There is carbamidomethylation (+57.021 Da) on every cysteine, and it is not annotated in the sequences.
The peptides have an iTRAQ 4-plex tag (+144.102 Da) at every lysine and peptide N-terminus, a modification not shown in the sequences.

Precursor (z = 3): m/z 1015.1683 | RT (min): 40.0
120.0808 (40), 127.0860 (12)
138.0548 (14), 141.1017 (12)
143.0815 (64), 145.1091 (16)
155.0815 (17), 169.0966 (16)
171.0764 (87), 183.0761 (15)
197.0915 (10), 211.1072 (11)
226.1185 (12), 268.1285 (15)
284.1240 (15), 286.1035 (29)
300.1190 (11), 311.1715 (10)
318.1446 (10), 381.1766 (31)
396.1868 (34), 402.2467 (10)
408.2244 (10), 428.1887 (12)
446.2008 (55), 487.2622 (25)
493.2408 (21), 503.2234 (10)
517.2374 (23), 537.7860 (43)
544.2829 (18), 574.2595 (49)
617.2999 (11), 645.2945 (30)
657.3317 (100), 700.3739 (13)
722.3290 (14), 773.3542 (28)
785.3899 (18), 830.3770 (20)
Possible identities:
1) EGVQKEDIPPADLSDQVPDTESETR: tentative, 60%
Neutral mass: 3042.483 Da
Annotated peaks: 722.3290 y6; 517.2374 y9^2; 537.7860 b7^2; 402.2467 a3; 145.1091 cleaved tag

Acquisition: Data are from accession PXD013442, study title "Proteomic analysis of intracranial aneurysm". This one is from Homo sapiens. Pooled tissue disrupted in liquid nitrogen, lysed in 0.5% SDS/100 mM TEAB, BCA assay; serum pooled and depleted with MARS-14 column; iTRAQ labelling; LC-MS/MS on LTQ Orbitrap. Sample conditions: material: brain vessel tissue; groups in itraq mix: control and three intracranial aneurysm subgroups (pooled). Enzyme used for proteolysis: trypsin. The instrument in this experiment was LTQ Orbitrap; ions were fragmented by HCD.